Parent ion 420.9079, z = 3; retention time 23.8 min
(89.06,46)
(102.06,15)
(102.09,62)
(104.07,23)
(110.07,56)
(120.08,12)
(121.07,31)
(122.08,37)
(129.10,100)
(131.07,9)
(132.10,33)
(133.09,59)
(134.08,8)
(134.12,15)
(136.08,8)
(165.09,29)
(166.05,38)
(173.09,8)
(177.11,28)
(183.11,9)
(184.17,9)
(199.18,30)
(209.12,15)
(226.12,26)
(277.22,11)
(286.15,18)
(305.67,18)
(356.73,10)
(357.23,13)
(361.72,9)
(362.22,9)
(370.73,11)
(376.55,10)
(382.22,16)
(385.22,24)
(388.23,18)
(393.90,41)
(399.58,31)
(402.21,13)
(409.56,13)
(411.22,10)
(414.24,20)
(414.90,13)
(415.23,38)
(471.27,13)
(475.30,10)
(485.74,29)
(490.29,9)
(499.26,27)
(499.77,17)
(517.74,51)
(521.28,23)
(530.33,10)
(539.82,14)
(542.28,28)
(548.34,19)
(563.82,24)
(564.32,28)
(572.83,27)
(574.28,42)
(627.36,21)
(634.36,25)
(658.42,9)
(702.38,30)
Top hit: REVNKLKVQM(+15.99)
Certainty: 99%
Monoisotopic mass: 1259.7020 Da
Intensity explained: 25%
Cleavages seen: 6 of 9
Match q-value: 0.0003
Source protein: THO complex subunit 2 (THOC2, Q8NI27)
Protein positions: 901-910
Precursor neutral mass: 1259.702 Da
Residues whose order the peaks leave open: R1-E2, K7-Q9
Annotation: {"imm E": 102.06, "y_1": 166.05, "b_2": 286.15, "b_5-NH3^2": 305.67, "a_3": 357.23, "b_6-H2O^2": 361.72, "b_6^2": 370.73, "b_3": 385.22, "p-CH4SO^3": 399.58, "p-H2O^3": 414.90, "p-NH3^3": 415.23, "a_4": 471.27, "b_8-H2O^2": 475.30, "b_4": 499.26, "y_4": 521.28, "b_9-NH3^2": 539.82, "b_9^2": 548.34, "b_5": 627.36, "y_5": 634.36}

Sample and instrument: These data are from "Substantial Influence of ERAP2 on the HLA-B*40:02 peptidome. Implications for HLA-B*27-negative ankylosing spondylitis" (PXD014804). Biological source: Homo sapiens. Experimental condition: strain: HMy2.C1R transfected with HLA-B*40:02; material: B lymphoblastoid cells; extract: HLA class I-bound peptides (W6/32 immunoaffinity, acid elution). The analysis was done without digesting the sample with a protease. Instrument used: Q Exactive. Fragmentation used: HCD.